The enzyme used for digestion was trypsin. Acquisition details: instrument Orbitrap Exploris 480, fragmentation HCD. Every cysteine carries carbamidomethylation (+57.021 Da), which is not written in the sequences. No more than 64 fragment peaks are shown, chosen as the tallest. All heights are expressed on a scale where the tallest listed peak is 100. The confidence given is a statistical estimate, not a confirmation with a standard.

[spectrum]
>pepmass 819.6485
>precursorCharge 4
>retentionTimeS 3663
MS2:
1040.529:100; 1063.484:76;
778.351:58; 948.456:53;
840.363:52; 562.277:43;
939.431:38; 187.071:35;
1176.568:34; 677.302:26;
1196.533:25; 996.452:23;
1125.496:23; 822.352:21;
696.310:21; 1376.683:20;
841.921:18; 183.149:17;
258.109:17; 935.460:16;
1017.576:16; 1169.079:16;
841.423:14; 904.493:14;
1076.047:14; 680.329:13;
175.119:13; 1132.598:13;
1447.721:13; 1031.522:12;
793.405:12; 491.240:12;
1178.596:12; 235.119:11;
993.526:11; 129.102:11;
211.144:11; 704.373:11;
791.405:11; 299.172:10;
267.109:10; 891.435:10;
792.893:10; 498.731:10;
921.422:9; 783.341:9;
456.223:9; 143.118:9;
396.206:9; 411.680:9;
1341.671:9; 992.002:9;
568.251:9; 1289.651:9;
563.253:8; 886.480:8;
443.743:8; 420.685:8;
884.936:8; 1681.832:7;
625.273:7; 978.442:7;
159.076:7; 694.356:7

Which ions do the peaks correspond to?
1040.529: y20++
1063.484: y10+
778.351: y7+
948.456: y9+
840.363: b9+
562.277: y5+
939.431: b10+
187.071: int GE
1176.568: y11+
677.302: y6+
1196.533: b13+
996.452: b11+
1125.496: b12+
822.352: b9-H2O+
696.310: b7+
1376.683: y13+
841.921: y16++ 13C
183.149: int PL-CO
258.109: int GEA
935.460: y18++
1169.079: y23++
841.423: y16++
1076.047: y21++
680.329: y13-NH3++
175.119: y1+
1447.721: y14+
1031.522: y20-H2O++
491.240: y4+
235.119: int PH
211.144: int PL
267.109: b2+
891.435: y8+
792.893: y15++
498.731: b11++
921.422: b10-H2O+
783.341: b8+
411.680: b9-H2O++
992.002: y19++
568.251: b5+
1289.651: y12+
563.253: b12++
420.685: b9++
884.936: y17++
1681.832: y16+
625.273: b6+
978.442: b11-H2O+
159.076: int AS

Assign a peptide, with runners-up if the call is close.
{"EHGPFGASGVGEAPLTSPHASIIN[Deamidated]GITDACGVR": 0.95}

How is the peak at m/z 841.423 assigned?
m/z: 841.423 | Ion: y16++ | Description: the last 16 residues (PHASIINGITDACGVR), charge 2+

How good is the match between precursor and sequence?
Calculated m/z: 819.6492; error: -0.9 ppm.